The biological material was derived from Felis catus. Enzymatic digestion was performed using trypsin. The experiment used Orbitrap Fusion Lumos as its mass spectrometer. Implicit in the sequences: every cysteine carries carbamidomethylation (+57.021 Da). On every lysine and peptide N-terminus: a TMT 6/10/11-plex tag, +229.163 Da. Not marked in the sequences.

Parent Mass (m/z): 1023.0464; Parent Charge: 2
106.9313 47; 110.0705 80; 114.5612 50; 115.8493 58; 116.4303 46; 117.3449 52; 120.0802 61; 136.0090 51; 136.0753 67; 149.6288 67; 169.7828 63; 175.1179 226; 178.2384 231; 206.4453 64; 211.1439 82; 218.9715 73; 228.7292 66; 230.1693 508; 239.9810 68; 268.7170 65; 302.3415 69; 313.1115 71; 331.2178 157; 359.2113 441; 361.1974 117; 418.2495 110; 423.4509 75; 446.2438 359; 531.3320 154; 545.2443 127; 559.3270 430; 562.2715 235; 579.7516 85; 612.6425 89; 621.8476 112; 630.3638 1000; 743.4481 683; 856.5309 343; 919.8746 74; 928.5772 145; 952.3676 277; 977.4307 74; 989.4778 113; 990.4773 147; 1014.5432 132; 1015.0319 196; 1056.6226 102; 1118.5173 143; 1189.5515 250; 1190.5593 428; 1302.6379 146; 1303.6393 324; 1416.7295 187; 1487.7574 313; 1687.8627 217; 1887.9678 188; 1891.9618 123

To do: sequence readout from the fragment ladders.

The precursor has m/z 1023.0464 and charge 2+, which gives a neutral mass of 2044.078 Da.

y series, reading in from the C-terminus, initial value water plus a proton (19.018):
y1 175.1179: +156.1001 = R
y2 361.1974: +186.0795 = W
y4 562.2715: +201.0741 = a gap that fits N + S (order open)
y(n) 989.4778: +427.2063 = an unassigned stretch
y(n) 1118.5173: +129.0395 = E
y(n) 1189.5515: +71.0342 = A
y(n) 1302.6379: +113.0864 = L/I
Between the last y ion and the whole peptide (MH+): 742.45 = an unassigned stretch

b series, read from the N-terminus, starting from a proton (1.007):
b1 359.2113: +358.2040 = E with the terminal +229.16
b2 446.2438: +87.0325 = S
b3 559.3270: +113.0832 = L/I
b4 630.3638: +71.0368 = A
b5 743.4481: +113.0843 = L/I
b6 856.5309: +113.0828 = L/I

Result: ESLALLAE[gap 427.2063][gap 201.0741]WR, incomplete where a mass is shown. L stands for leucine or isoleucine, which have the same mass.

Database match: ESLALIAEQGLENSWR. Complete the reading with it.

QGLE weighs 427.207, for the gap of 427.2063.
NS weighs 201.075, for the gap of 201.0741.
Peptide mass: 2044.079 Da (calculated).

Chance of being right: 0.99
Annotated peaks:
b4 630.3638
b5 743.4481
whole tag 230.1693
b1 359.2113
b3 559.3270
b2 446.2438
b6 856.5309
y10 1189.5515
y4 562.2715
y1 175.1179
a1 331.2178
a3 531.3320
y11 1302.6379
y9 1118.5173
y4-NH3 545.2443
y2 361.1974
y8 989.4778
a2 418.2495